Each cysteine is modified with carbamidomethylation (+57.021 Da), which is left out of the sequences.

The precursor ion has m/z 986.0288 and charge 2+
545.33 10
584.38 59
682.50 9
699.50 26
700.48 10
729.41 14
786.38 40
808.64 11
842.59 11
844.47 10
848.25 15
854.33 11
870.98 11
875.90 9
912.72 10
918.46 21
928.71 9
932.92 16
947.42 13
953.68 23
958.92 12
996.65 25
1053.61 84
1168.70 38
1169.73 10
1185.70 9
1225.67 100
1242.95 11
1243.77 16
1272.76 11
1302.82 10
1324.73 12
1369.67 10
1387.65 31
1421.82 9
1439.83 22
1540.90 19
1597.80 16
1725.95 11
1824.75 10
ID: VLAFTS[Formyl]VGDGPLSDPIQVK
Probability correct: 85%
Mods: formylation on S6 | Formula: C89H143N21O29 | Mass error: +3.5 ppm | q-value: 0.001 | Neutral mass: 1970.043 Da | Order not fixed by the main ion series: V1-A3, P11-L12, P15-I16
Fragment matches: {"584.38": "y5", "682.50": "y6-NH3", "699.50": "y6", "700.48": "y6 isotope", "786.38": "y7", "844.47": "y16^2+", "870.98": "y17-H2O^2+", "918.46": "b9", "996.65": "y9", "1053.61": "y10", "1168.70": "y11", "1169.73": "y11 isotope", "1185.70": "b12", "1225.67": "y12", "1272.76": "b13", "1324.73": "y13", "1369.67": "b14-H2O", "1387.65": "b14", "1421.82": "y14-H2O", "1439.83": "y14", "1540.90": "y15", "1597.80": "b16", "1725.95": "b17", "1824.75": "b18"}

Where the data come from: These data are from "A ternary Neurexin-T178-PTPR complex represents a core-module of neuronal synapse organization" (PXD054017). Species listed for the study: Mus musculus and Rattus norvegicus. Recorded for this sample: material: brain membrane fraction; treatment: affinity purification with anti-NRX1-3; method: Orbitrap Elite, CID top10. For digestion, trypsin was used. Precursor fragmentation: CID. Fragment masses are of low resolution, good to about 0.5 m/z.